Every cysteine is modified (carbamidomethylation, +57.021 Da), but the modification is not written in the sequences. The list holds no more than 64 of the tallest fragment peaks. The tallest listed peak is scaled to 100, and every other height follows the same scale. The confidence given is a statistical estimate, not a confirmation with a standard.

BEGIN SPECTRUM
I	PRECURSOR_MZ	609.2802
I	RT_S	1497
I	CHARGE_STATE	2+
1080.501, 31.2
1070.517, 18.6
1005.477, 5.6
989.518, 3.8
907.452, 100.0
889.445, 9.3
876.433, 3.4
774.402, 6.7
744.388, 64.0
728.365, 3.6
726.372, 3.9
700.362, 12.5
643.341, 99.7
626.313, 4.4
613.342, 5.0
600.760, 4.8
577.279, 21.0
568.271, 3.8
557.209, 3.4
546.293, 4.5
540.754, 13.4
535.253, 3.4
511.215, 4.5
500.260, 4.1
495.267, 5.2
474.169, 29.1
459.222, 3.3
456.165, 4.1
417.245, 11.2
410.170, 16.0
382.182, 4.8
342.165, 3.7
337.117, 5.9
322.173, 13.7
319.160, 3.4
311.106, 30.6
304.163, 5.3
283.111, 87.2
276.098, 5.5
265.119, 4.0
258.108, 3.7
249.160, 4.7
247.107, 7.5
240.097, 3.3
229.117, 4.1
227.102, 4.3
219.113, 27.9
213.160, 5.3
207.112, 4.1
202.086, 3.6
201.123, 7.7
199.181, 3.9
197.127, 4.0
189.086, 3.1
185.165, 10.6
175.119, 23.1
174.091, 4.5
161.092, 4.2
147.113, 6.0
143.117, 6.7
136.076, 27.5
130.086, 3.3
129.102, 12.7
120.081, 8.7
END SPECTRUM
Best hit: M(ox)YYTPEIER
Reliability: 99%
Not ruled out: n/a
Precursor mass error: +2.0 ppm
Matched intensity: 69%
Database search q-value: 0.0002
Species: Stylophora pistillata
Assigned peaks:
- Y immonium, 136.08
- y1, 175.12
- internal-PE, 227.10
- b2-64, 247.11
- internal-YT, 265.12
- a2, 283.11
- y2, 304.16
- b2, 311.11
- y5^2, 322.17
- b3-64, 410.17
- y3, 417.25
- b3, 474.17
- b4-64, 511.22
- y4, 546.29
- b4-18, 557.21
- precursor-64^2, 577.28
- precursor-17^2, 600.76
- y5-17, 626.31
- y5, 643.34
- y6-18, 726.37
- y6, 744.39
- y7-18, 889.45
- y7, 907.45
- y8, 1070.52

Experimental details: Species: Stylophora pistillata. The sample was digested using trypsin. MS2 fragmentation method: HCD.